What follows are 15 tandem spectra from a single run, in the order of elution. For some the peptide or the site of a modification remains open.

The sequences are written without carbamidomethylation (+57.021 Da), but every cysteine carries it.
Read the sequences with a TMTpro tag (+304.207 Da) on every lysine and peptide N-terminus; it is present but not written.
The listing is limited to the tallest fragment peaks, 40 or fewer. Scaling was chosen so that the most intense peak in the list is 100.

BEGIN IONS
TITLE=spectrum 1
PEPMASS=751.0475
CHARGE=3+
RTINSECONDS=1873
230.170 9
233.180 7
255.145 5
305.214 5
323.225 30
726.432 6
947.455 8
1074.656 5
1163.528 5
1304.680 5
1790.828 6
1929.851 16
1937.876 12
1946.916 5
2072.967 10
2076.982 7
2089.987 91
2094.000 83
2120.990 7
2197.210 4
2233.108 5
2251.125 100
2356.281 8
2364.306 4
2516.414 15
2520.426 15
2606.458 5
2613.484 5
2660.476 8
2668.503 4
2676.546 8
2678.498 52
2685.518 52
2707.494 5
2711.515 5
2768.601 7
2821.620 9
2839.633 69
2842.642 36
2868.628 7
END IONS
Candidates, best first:
- GSEGYLAATYPAVGQTSPR, carrying a sodium ion in place of a proton (+21.982 Da) at an undetermined site - 0.40
- GSMVYSNYCVGVEVRAR - 0.20
- something unlisted - 0.40
More than one sequence is compatible with the scan.
Neutral mass: 2250.121 Da
Fragment assignments under the best match:
- b18+, 2076.982
- y2-NH3+, 255.145
- precursor+, 2251.125
- tag ion, 305.214

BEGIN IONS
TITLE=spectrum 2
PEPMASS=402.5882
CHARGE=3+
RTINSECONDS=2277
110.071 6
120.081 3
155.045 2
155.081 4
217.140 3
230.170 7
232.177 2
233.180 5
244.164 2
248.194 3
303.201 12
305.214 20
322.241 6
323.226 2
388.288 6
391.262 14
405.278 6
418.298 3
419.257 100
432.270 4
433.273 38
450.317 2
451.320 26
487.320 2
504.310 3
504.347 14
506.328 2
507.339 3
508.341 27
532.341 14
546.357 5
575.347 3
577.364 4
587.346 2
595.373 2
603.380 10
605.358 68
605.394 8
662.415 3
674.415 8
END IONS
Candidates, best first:
- GAVPS[Dehydrated]GK - 0.65
- something unlisted - 0.35
Neutral mass: 1204.743 Da
Fragment assignments:
- y1+, 451.320
- y2+, 508.341
- y3+, 577.364
- y4+, 674.415
- b2+, 433.273
- b3+, 532.341
- a2+, 405.278
- a3+, 504.347
- precursor++, 603.380
- tag ion, 305.214

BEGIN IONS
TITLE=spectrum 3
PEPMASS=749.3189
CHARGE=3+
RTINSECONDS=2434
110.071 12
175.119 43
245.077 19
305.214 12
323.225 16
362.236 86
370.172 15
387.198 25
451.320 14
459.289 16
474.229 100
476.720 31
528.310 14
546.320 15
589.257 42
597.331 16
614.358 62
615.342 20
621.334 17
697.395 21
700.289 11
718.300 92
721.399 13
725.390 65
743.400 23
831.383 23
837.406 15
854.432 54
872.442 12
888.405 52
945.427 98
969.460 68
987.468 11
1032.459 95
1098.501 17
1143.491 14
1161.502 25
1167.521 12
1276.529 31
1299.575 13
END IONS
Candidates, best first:
- GPSS[Phospho]QEDESGGIEDSPDR - 0.95
- GPS[Phospho]SQEDESGGIEDSPDR - 0.05
Too few site-determining ions to place the modification firmly.
Formula: C80[13C]7H138N23[15N]2O42P
Neutral mass: 2244.935 Da
Fragment assignments under the best match:
- y1+, 175.119
- y3+, 387.198
- y4+, 474.229
- y5+, 589.257
- y6+, 718.300
- y7+, 831.383
- y8+, 888.405
- y9+, 945.427
- y10+, 1032.459
- y11+, 1161.502
- y12+, 1276.529
- b1+, 362.236
- b2+, 459.289
- b3+, 546.320
- y3-NH3+, 370.172
- y6-H2O+, 700.289
- y11-H2O+, 1143.491
- b3-H2O+, 528.310
- b4-H3PO4+, 615.342
- b5-H3PO4+, 743.400
- b6-H3PO4+, 872.442
- b7-H3PO4+, 987.468
- int(ED), 245.077
- tag ion, 305.214

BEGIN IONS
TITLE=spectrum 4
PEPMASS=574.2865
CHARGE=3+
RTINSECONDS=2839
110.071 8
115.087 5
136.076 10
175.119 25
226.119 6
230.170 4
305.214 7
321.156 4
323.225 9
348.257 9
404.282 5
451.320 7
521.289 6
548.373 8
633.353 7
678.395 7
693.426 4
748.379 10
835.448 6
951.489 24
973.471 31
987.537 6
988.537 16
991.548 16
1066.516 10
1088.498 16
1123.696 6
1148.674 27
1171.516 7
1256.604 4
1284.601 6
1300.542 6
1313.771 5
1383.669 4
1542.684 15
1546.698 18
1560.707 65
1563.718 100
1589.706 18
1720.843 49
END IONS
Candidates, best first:
- VNDDGSEQLVYR, carrying a sodium ion in place of a proton (+21.982 Da) at an undetermined site - 0.90
Neutral mass: 1719.838 Da
Fragment assignments:
- y1+, 175.119
- y5+, 678.395
- y8+, 973.471
- y9+, 1088.498
- b1+, 404.282
- b3+, 633.353
- b4+, 748.379
- b8+, 1171.516
- b9+, 1284.601
- b10+, 1383.669
- y2-NH3+, 321.156
- y11-NH3+, 1300.542
- a9+, 1256.604
- precursor+, 1720.843
- Imm-Y, 136.076
- tag ion, 305.214

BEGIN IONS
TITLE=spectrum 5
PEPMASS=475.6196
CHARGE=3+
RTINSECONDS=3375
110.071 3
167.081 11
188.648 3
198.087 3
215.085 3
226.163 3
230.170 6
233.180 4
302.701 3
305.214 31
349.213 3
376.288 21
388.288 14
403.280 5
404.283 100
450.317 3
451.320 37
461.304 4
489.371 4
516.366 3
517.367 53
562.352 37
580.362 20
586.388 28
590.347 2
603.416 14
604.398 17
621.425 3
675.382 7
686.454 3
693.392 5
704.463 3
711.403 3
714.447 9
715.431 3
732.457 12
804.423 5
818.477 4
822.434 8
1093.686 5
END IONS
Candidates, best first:
- VLSQME[Dehydrated]K - 0.85
- something unlisted - 0.15
Formula: C51[13C]14H111N11[15N]4O17S
Neutral mass: 1423.837 Da
Fragment assignments:
- y1+, 451.320
- y1++, 226.163
- y2+, 562.352
- y3+, 693.392
- b1+, 404.283
- b2+, 517.367
- b3+, 604.398
- b4+, 732.457
- y3-H2O+, 675.382
- y4-NH3+, 804.423
- b3-H2O+, 586.388
- b4-H2O+, 714.447
- b4-NH3+, 715.431
- a1+, 376.288
- a2+, 489.371
- a4+, 704.463
- tag ion, 305.214

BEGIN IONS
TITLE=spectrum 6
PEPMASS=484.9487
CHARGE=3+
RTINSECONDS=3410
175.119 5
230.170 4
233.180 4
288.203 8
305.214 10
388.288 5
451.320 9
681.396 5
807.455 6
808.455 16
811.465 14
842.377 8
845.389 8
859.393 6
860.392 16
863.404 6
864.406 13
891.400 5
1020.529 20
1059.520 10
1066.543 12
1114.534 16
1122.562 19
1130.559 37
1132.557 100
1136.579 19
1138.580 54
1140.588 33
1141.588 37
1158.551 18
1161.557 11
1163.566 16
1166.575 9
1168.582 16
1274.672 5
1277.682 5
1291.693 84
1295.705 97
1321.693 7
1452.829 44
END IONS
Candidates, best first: no peptide assigned
Neutral mass: 1451.824 Da

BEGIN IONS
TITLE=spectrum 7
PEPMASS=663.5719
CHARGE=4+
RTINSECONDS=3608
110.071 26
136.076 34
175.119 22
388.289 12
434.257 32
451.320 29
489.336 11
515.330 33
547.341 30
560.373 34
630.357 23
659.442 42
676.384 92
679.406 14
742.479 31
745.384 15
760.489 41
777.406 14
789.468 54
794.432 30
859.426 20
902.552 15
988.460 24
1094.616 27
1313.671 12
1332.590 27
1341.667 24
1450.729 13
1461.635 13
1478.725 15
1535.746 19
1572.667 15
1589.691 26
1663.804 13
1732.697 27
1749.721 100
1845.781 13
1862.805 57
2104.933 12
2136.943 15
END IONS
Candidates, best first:
- EIELLCQEHGQENDDLVQR plus a sodium ion in place of a proton (+21.982 Da), site not determined - 0.90
Neutral mass: 2650.258 Da
Fragment assignments:
- y1+, 175.119
- y4+, 515.330
- y5+, 630.357
- y6+, 745.384
- y7+, 859.426
- y8+, 988.460
- y12+, 1461.635
- y13+, 1589.691
- y14+, 1749.721
- y15+, 1862.805
- y17+, 2104.933
- b1+, 434.257
- b2+, 547.341
- b3+, 676.384
- b4+, 789.468
- b5+, 902.552
- b8+, 1341.667
- b9+, 1478.725
- b10+, 1535.746
- b11+, 1663.804
- b15+, 2136.943
- y13-NH3+, 1572.667
- y14-NH3+, 1732.697
- y15-NH3+, 1845.781
- a8+, 1313.671
- a9+, 1450.729
- Imm-H, 110.071

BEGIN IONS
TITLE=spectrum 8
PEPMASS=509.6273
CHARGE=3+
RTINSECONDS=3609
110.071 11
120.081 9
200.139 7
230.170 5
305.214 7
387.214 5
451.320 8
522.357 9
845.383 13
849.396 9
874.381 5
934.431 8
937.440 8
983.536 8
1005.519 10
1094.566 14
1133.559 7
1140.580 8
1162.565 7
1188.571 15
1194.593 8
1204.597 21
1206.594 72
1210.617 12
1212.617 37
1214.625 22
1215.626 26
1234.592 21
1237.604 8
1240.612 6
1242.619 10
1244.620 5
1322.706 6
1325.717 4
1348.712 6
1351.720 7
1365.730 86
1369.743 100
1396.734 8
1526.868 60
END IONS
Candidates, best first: none found
Neutral mass: 1525.860 Da

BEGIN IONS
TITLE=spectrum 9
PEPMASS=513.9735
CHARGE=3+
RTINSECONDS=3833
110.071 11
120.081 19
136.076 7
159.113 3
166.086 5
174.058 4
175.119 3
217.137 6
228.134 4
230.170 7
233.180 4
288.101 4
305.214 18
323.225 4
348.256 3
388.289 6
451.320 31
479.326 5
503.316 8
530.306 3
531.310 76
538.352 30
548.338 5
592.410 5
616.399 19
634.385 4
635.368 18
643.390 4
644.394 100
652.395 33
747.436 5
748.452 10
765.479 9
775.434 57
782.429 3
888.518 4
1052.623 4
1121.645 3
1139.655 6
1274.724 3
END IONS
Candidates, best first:
- PEIMLNSK - 0.99
Formula: C56[13C]14H120N12[15N]4O19S
Neutral mass: 1538.899 Da
Peptide ends: one end was not made by the enzyme
Fragment assignments:
- y1+, 451.320
- y2+, 538.352
- y3+, 652.395
- y4+, 765.479
- b2+, 531.310
- b3+, 644.394
- b4+, 775.434
- b5+, 888.518
- y3-H2O+, 634.385
- y3-NH3+, 635.368
- y4-NH3+, 748.452
- a2+, 503.316
- a3+, 616.399
- a4+, 747.436
- int(LN), 228.134
- tag ion, 305.214

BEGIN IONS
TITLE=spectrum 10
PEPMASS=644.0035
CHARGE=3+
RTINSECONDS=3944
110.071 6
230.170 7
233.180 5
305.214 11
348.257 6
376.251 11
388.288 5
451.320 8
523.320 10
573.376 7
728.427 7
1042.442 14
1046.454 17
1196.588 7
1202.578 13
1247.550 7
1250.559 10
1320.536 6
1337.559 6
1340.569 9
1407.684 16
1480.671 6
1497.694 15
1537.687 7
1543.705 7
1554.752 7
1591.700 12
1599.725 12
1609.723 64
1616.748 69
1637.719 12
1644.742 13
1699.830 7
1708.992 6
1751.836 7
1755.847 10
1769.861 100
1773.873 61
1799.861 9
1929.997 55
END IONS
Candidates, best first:
- AFPNPYADYNK and a sodium ion in place of a proton (+21.982 Da), position not fixed by the fragments - 0.40
- something unlisted - 0.60
Neutral mass: 1928.989 Da
Fragment assignments:
- y1+, 451.320
- y3+, 728.427
- y7+, 1196.588
- y9+, 1407.684
- y10+, 1554.752
- b1+, 376.251
- b2+, 523.320
- b8+, 1202.578
- a1+, 348.257
- precursor+, 1929.997
- tag ion, 305.214

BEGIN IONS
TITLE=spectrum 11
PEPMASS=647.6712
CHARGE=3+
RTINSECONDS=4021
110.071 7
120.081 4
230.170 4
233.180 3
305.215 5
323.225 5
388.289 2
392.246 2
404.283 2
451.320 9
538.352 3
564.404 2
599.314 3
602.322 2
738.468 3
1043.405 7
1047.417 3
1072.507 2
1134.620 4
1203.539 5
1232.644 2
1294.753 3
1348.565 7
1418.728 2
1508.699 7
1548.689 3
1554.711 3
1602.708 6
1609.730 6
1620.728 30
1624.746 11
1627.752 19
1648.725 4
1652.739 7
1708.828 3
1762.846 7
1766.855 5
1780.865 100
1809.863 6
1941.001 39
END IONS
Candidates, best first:
- SMWSVNGDSISK and a sodium ion in place of a proton (+21.982 Da), position not fixed by the fragments - 0.40
- something unlisted - 0.60
Neutral mass: 1939.992 Da
Fragment assignments:
- y1+, 451.320
- y2+, 538.352
- y4+, 738.468
- y9+, 1232.644
- y10+, 1418.728
- b1+, 392.246
- b8+, 1203.539
- precursor+, 1941.001
- tag ion, 305.215

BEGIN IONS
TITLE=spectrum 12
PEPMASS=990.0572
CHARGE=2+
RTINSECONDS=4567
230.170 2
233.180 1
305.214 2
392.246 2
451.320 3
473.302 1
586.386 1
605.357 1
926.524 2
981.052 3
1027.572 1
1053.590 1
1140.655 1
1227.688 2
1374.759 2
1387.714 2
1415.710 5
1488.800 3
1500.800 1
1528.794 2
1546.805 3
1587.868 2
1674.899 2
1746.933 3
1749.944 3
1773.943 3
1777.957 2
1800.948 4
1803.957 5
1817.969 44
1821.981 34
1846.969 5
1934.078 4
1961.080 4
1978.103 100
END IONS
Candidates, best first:
- SVNFSLTPNEIK and a sodium ion in place of a proton (+21.982 Da), position not fixed by the fragments - 0.40
- something unlisted - 0.60
Neutral mass: 1978.100 Da
Fragment assignments:
- y1+, 451.320
- y5+, 926.524
- y6+, 1027.572
- y7+, 1140.655
- y8+, 1227.688
- y9+, 1374.759
- y10+, 1488.800
- y11+, 1587.868
- b1+, 392.246
- b3+, 605.357
- b7+, 1053.590
- b10+, 1415.710
- b11+, 1528.794
- b2-H2O+, 473.302
- a10+, 1387.714
- a11+, 1500.800
- precursor-H2O++, 981.052
- tag ion, 305.214

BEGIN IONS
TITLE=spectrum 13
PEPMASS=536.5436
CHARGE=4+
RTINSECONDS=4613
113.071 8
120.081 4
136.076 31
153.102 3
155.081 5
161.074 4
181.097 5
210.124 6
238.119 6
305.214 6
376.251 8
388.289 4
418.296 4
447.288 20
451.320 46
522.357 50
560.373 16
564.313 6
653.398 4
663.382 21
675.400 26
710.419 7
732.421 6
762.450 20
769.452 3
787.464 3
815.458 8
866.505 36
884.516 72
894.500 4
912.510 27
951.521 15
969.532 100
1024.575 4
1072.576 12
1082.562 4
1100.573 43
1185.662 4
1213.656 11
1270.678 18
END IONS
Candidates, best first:
- AALDGT[Dehydrated]PGMIGYGMAK - 0.90
Formula: C83[13C]14H157N19[15N]4O26S2
Neutral mass: 2142.145 Da
Fragment assignments:
- y1+, 451.320
- y2+, 522.357
- y3+, 653.398
- y4+, 710.419
- b1+, 376.251
- b2+, 447.288
- b3+, 560.373
- b4+, 675.400
- b5+, 732.421
- b6+, 815.458
- b7+, 912.510
- b8+, 969.532
- b9+, 1100.573
- b10+, 1213.656
- b11+, 1270.678
- b7-H2O+, 894.500
- b8-H2O+, 951.521
- b9-H2O+, 1082.562
- a6+, 787.464
- a7+, 884.516
- a9+, 1072.576
- a10+, 1185.662
- int(T[Dehydrated]P-CO), 153.102
- int(PG), 155.081
- int(T[Dehydrated]P), 181.097
- int(GT[Dehydrated]P), 238.119
- Imm-Y, 136.076
- tag ion, 305.214

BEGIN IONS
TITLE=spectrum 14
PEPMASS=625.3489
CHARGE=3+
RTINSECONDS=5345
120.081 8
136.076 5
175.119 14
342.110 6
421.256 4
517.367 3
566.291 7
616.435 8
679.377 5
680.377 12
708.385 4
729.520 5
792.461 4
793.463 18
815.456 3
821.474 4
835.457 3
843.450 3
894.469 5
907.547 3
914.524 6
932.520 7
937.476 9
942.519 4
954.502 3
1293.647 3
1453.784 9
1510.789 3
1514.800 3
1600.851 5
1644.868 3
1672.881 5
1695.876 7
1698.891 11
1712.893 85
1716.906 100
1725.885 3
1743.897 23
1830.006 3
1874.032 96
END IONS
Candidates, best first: none found
Neutral mass: 1873.025 Da

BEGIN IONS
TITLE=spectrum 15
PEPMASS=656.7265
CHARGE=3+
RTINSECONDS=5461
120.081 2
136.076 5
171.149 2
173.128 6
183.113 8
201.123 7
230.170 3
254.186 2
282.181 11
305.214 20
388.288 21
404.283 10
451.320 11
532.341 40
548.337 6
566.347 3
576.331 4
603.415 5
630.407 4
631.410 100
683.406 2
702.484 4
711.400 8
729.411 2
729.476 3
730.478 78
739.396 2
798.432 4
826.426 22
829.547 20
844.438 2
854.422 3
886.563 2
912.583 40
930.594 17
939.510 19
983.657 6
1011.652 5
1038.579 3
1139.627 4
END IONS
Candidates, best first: no confident match
Neutral mass: 1967.158 Da

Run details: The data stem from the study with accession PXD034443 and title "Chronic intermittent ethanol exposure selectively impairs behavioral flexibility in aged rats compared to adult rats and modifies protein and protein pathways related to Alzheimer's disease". Sample species: Rattus norvegicus. The sample: material: hippocampus; time: aged (70 weeks old at start); tmt mix: ethanol gavage and water gavage rats; fraction: 10. Digestion enzyme: trypsin. Note that the instrument was Q Exactive HF.